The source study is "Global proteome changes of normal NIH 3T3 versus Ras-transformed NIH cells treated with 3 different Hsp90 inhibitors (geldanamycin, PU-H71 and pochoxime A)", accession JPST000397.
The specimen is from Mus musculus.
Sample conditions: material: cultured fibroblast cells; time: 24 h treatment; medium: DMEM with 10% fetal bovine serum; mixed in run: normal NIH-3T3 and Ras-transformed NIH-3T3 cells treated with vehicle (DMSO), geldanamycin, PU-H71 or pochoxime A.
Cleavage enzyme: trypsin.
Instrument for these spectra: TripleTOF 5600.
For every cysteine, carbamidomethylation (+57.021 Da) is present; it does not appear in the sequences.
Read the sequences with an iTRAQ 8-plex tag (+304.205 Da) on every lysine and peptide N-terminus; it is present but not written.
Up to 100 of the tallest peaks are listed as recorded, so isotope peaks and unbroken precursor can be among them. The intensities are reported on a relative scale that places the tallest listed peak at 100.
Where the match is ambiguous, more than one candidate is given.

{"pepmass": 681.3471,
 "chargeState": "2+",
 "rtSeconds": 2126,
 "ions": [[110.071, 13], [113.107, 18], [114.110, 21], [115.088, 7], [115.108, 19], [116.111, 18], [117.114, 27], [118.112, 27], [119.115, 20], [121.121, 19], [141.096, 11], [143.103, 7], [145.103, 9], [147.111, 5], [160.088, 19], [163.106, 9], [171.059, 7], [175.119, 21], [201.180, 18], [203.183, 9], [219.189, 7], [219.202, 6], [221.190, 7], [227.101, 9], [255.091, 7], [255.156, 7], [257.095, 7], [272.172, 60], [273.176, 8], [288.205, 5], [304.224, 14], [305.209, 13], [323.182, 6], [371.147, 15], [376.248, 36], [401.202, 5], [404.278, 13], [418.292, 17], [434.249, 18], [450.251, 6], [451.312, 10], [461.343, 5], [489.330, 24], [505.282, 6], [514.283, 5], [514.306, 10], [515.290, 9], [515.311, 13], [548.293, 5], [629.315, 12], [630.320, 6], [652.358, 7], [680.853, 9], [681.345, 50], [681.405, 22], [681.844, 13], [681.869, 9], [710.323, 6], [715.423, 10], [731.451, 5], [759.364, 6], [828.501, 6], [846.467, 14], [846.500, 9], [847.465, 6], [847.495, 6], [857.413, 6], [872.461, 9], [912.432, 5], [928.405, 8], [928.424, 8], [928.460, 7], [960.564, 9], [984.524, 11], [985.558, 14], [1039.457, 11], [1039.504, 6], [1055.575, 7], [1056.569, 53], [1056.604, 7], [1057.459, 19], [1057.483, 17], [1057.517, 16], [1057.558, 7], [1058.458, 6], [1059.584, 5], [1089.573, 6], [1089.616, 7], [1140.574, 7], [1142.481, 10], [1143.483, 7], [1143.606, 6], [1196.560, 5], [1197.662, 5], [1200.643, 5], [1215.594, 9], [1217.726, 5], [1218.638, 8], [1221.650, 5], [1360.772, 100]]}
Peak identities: 113.107 is reporter; 114.110 is reporter; 115.108 is reporter; 116.111 is reporter; 117.114 is reporter; 118.112 is reporter; 119.115 is reporter; 121.121 is reporter; 175.119 is y1; 305.209 is whole tag; 434.249 is b1; 450.251 is y3; 505.282 is b2; 652.358 is b3; 681.345 is precursor++; 681.844 is precursor++ 13C; 710.323 is y5; 857.413 is y6; 912.432 is b5; 928.424 is y7
Interpretation: EAFMEQFR
Assignment confidence: fairly confident, 90%
Molecular formula: C54[13C]7H92N15[15N]O17S
Monoisotopic mass: 1360.6752 Da
Share of listed intensity explained: 26%
Backbone bonds with an ion: 5 of 7
Protein's organism: Mus musculus